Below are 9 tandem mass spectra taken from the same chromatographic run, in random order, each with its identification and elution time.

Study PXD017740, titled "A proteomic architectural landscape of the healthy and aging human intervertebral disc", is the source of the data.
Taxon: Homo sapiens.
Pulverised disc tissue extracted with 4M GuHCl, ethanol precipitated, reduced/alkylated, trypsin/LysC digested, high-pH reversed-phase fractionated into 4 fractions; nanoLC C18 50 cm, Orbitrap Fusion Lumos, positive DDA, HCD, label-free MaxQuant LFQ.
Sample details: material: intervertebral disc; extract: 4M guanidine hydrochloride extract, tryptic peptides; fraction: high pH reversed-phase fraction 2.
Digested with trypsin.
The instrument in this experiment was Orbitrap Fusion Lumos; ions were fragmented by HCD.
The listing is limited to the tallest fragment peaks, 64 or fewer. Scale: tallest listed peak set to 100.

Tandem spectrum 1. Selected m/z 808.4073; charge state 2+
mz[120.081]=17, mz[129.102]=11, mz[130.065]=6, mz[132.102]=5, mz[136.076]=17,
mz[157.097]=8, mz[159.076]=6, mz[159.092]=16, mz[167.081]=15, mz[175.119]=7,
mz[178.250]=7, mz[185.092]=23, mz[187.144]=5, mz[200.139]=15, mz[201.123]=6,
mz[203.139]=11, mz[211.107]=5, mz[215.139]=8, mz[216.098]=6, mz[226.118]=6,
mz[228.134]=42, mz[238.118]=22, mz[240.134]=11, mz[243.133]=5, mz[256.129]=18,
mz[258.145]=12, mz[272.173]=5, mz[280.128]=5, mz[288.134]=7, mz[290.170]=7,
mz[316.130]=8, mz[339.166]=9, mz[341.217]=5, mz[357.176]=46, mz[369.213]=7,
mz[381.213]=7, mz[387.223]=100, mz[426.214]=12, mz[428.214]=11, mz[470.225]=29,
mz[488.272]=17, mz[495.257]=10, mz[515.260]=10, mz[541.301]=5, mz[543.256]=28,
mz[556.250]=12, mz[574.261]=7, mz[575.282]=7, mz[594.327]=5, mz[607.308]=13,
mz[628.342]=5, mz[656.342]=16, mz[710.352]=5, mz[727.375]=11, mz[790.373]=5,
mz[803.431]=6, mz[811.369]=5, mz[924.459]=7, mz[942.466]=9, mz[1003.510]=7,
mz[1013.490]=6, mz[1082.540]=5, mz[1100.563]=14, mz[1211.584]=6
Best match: NLEWIAGGTWTPSAL
Confidence in the match: 0.99
Close rivals: none
Peak labels:
mz,ion
132.102,y1
157.097,internal PS-CO
159.076,internal GT
159.092,immonium W
167.081,internal PS-H2O
185.092,internal PS
200.139,a2
203.139,y2
211.107,b2-NH3
215.139,internal LE-CO
216.098,internal GGT
228.134,b2
238.118,internal PSA-H2O
243.133,internal LE
256.129,internal PSA
288.134,internal TW
290.170,y3
316.130,internal EW
339.166,b3-H2O
357.176,b3
369.213,y4-H2O
387.223,y4
488.272,y5
515.260,a4
543.256,b4
628.342,a5
656.342,b5
710.352,b6-NH3
727.375,b6
924.459,b9-H2O
942.466,b9
1211.584,b11-H2O
tR = 152.4 min

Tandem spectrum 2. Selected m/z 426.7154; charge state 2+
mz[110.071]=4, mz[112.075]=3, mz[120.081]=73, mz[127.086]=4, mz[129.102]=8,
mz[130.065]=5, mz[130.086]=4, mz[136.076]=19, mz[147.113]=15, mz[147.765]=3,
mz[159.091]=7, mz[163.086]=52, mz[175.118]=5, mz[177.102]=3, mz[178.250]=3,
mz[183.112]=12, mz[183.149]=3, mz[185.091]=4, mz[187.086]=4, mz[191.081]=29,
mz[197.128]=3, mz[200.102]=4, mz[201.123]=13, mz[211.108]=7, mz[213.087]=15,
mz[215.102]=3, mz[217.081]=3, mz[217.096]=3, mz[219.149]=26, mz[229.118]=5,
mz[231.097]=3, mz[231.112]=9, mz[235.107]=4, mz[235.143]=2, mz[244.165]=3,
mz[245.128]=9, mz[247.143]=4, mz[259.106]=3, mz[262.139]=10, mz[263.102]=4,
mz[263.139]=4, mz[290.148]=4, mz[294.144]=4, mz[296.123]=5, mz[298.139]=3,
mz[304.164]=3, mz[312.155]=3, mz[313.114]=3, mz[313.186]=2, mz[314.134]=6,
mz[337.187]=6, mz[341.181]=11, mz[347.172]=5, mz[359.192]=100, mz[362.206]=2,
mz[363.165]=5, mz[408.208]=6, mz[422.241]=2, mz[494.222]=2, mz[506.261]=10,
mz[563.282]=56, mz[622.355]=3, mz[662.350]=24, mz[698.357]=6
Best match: [+43.0058]-FVGFPDK
Confidence in the match: 0.90
Close rivals: none
Peak labels:
mz,ion
120.081,immonium F
129.102,y1-H2O
130.086,y1-NH3
147.113,y1
163.086,a1
185.091,internal PD-CO
191.081,b1
213.087,internal PD
245.128,internal FP
262.139,y2
290.148,b2
304.164,internal VGF
341.181,y3-H2O
347.172,b3
359.192,y3
506.261,y4
563.282,y5
662.350,y6
tR = 113.4 min

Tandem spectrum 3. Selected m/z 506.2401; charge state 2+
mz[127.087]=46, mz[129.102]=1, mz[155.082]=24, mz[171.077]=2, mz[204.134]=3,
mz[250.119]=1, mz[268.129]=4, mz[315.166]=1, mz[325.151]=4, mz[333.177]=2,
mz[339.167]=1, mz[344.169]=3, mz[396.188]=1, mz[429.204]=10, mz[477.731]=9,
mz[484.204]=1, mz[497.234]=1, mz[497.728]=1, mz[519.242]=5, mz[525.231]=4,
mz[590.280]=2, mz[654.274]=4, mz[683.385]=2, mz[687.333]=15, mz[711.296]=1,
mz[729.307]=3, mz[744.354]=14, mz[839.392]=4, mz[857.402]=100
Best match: GPPGPSGEEGK
Confidence in the match: 0.99
Close rivals: none
Peak labels:
mz,ion
127.087,a2
129.102,y1-H2O
155.082,b2
204.134,y2
315.166,y3-H2O
333.177,y3
339.167,internal PGPS
396.188,internal PGPSG
429.204,y9++
477.731,y10++
497.234,precursor-H2O++
497.728,precursor-NH3++
519.242,y5
525.231,internal PGPSGE
839.392,y9-H2O
857.402,y9
tR = 34.4 min

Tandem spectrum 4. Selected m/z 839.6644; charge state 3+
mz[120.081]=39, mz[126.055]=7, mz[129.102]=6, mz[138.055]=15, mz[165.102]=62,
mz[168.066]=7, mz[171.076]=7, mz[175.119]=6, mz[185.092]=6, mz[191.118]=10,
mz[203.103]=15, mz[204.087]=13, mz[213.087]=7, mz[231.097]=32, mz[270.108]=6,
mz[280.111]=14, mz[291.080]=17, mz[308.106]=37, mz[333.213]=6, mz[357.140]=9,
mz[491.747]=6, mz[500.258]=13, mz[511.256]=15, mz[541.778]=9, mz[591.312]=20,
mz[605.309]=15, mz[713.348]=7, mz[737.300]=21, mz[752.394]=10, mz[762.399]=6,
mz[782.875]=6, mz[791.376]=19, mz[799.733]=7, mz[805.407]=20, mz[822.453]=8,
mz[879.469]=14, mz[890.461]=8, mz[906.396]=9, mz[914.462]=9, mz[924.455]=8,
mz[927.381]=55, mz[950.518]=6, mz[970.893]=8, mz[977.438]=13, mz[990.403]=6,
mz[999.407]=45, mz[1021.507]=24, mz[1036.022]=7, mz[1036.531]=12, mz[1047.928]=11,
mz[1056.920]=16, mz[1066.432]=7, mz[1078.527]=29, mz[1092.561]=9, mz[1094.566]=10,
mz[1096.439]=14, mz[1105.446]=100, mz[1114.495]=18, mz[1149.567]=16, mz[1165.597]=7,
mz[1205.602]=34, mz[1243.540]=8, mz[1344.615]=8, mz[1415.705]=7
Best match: FC[+57.0215]PDGSPSEC[+57.0215]HEHADC[+57.0215]VLERD
Confidence in the match: 0.99
Close rivals: none
Peak labels:
mz,ion
120.081,immonium F
185.092,internal SP
213.087,internal PD
270.108,internal PDG
280.111,a2
308.106,b2
357.140,internal PDGS
737.300,y19+++
791.376,y6
906.396,y7
927.381,y15++
970.893,y16++
977.438,y8
990.403,y17-H2O++
999.407,y17++
1056.920,y18++
1096.439,y19-H2O++
1105.446,y19++
1114.495,y9
1243.540,y10
tR = 35.2 min

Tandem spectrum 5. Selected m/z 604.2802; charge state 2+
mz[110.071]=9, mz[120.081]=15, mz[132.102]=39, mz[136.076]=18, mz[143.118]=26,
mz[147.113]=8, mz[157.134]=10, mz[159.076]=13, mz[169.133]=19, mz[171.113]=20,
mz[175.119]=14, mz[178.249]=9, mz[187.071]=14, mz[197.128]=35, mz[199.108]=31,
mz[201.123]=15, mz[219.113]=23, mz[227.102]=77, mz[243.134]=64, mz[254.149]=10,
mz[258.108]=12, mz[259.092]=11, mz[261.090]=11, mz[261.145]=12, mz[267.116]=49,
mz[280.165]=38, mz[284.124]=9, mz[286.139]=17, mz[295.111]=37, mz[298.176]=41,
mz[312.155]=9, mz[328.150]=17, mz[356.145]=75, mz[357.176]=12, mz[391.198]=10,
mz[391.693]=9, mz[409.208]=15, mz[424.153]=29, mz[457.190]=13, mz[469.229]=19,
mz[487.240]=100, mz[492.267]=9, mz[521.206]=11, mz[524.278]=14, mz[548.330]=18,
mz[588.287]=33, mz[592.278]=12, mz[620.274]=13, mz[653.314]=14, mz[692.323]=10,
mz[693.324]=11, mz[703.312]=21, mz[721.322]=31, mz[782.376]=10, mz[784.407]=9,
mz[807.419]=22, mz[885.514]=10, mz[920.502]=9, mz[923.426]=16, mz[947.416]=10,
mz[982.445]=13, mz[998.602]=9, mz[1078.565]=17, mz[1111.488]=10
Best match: YMEPVTPEEI
Confidence in the match: 0.99
Close rivals: none
Peak labels:
mz,ion
132.102,y1
136.076,immonium Y
243.134,y2-H2O
261.145,y2
267.116,a2
280.165,internal PVT-H2O
295.111,b2
298.176,internal PVT
328.150,internal TPE
356.145,internal PEE
424.153,b3
457.190,internal TPEE
469.229,y4-H2O
487.240,y4
521.206,b4
588.287,y5
592.278,a5
620.274,b5
653.314,internal PVTPEE
693.324,a6
703.312,b6-H2O
721.322,b6
784.407,y7
947.416,b8
tR = 102.9 min

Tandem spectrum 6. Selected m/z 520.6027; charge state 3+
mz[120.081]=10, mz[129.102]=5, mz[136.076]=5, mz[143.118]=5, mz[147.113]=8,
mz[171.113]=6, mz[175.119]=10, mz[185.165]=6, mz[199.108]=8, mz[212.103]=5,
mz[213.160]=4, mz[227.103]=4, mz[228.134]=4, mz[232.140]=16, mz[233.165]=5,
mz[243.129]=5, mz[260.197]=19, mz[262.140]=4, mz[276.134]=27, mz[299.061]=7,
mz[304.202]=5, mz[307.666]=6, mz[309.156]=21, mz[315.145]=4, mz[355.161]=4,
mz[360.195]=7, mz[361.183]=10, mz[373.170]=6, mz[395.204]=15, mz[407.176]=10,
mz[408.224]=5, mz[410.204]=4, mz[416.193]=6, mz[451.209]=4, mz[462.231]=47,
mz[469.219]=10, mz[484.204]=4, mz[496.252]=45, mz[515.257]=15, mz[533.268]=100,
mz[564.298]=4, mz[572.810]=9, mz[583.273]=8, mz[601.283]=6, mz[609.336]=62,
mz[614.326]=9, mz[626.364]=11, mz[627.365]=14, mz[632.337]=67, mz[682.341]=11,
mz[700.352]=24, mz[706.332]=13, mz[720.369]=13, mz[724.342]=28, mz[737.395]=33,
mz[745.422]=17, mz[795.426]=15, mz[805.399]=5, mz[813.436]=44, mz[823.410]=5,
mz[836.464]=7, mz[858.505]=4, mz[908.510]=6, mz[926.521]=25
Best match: QWTPPNVQLTGYR
Confidence in the match: 0.99
Close rivals: none
Peak labels:
mz,ion
136.076,immonium Y
175.119,y1
309.156,internal PPN
315.145,b2
360.195,y6-H2O++
395.204,y3
408.224,internal PPNV
410.204,internal TPPN
416.193,b3
496.252,y4
564.298,y10-NH3++
572.810,y10++
609.336,y5
614.326,y11-H2O++
706.332,b6-H2O
720.369,y6-NH3
724.342,b6
737.395,y6
805.399,b7-H2O
823.410,b7
836.464,y7
tR = 94.1 min

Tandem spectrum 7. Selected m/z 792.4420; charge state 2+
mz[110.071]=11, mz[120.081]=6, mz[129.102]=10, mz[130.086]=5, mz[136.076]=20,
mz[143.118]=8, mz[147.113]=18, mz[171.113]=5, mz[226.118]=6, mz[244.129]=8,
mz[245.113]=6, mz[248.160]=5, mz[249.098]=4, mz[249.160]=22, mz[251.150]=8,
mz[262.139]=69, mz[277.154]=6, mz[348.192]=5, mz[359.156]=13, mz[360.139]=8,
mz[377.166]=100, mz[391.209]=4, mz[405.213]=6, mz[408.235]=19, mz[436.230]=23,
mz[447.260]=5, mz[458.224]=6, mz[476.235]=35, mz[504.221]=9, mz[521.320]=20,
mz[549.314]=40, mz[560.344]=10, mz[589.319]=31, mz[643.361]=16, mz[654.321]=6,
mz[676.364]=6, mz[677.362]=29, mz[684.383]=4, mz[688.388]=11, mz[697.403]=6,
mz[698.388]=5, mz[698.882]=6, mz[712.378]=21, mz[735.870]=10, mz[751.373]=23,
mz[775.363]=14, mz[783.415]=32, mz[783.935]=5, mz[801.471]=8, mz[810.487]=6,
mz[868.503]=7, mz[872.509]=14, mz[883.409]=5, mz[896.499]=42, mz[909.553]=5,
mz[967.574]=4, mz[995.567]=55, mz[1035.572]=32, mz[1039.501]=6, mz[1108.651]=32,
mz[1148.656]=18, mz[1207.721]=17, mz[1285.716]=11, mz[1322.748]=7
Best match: GLQHLYALVLVN[+0.9840]N[+0.9840]K
Confidence in the match: 0.99
Close rivals: none
Peak labels:
mz,ion
110.071,immonium H
129.102,y1-H2O
130.086,y1-NH3
136.076,immonium Y
143.118,a2
147.113,y1
171.113,b2
244.129,y2-H2O
245.113,y2-NH3
249.160,internal LY-CO
251.150,internal HL
262.139,y2
277.154,internal LY
348.192,internal LYA
359.156,y3-H2O
360.139,y3-NH3
377.166,y3
408.235,a4
436.230,b4
447.260,internal YALV
458.224,y4-H2O
476.235,y4
521.320,a5
549.314,b5
589.319,y5
643.361,y11++
684.383,a6
688.388,y6
698.882,y12-NH3++
712.378,b6
783.415,b7
783.935,precursor-NH3++
801.471,y7
868.503,a8
872.509,y8
896.499,b8
967.574,a9
995.567,b9
1035.572,y9
1108.651,b10
1148.656,y10
1207.721,b11
1285.716,y11
1322.748,b12
tR = 106.5 min

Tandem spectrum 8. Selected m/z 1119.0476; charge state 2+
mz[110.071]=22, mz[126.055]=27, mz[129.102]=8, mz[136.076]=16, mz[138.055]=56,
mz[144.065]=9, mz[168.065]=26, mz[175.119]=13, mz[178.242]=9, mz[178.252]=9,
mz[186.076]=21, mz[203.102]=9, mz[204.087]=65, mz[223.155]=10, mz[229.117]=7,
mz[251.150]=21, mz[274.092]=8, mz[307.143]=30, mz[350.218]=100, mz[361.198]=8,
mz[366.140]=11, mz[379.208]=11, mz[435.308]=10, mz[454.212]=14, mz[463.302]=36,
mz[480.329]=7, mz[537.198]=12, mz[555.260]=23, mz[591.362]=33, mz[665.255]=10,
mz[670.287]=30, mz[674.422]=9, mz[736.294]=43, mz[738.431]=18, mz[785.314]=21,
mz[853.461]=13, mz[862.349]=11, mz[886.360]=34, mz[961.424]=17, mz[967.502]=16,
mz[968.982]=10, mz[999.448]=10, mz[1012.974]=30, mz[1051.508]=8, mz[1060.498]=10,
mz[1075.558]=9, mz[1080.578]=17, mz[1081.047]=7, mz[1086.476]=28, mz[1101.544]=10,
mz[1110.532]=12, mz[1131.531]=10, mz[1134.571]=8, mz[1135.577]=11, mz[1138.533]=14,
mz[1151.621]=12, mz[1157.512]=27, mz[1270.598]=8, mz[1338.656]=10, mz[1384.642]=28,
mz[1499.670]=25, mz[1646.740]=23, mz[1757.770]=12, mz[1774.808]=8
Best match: VIHLQFN[+0.9840]NIASITDDTFC[+57.0215]K
Confidence in the match: 0.99
Close rivals: none
Peak labels:
mz,ion
110.071,immonium H
129.102,y1-H2O
223.155,internal IH-CO
251.150,internal IH
307.143,y2
350.218,b3
379.208,internal HLQ
435.308,a4
454.212,y3
463.302,b4
555.260,y4
591.362,b5
670.287,y5
738.431,b6
785.314,y6
853.461,b7
886.360,y7
967.502,b8
999.448,y8
1012.974,y17++
1080.578,b9
1086.476,y9
1110.532,precursor-NH3++
1151.621,b10
1157.512,y10
1270.598,y11
1384.642,y12
1499.670,y13
1646.740,y14
1757.770,y15-NH3
1774.808,y15
tR = 132.7 min

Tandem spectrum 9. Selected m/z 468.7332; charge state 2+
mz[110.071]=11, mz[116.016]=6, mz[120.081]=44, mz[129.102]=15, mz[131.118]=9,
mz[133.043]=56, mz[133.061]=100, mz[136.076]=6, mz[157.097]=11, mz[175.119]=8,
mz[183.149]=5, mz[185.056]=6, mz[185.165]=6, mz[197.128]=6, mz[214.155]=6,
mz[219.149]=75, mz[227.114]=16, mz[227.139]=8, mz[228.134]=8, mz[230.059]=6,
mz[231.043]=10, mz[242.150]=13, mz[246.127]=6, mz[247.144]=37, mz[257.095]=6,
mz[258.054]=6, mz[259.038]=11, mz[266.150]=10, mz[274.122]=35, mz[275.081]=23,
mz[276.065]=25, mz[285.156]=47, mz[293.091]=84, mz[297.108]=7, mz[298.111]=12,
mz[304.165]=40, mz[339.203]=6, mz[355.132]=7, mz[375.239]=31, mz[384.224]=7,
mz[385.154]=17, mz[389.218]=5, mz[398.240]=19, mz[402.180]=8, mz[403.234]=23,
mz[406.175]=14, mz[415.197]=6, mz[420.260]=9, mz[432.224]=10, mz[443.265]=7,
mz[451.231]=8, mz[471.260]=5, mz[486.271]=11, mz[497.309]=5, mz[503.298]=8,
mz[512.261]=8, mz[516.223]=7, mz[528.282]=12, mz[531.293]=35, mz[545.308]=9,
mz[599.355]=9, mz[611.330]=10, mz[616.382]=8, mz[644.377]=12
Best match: FVGVQLC[+57.0215]N
Confidence in the match: 0.99
Close rivals: none
Peak labels:
mz,ion
120.081,immonium F
129.102,internal VG-CO
133.043,immonium C(cam)
133.061,y1
157.097,internal VG
214.155,internal QL-CO
219.149,a2
228.134,internal VQ
242.150,internal QL
246.127,internal LC[+57.0215]-CO
247.144,b2
274.122,internal LC[+57.0215]
275.081,y2-H2O
276.065,y2-NH3
285.156,internal GVQ
293.091,y2
304.165,b3
375.239,a4
384.224,internal VGVQ
398.240,internal GVQL
402.180,internal QLC[+57.0215]
403.234,b4
406.175,y3
503.298,a5
516.223,y4-H2O
531.293,b5
616.382,a6
644.377,b6
tR = 84.7 min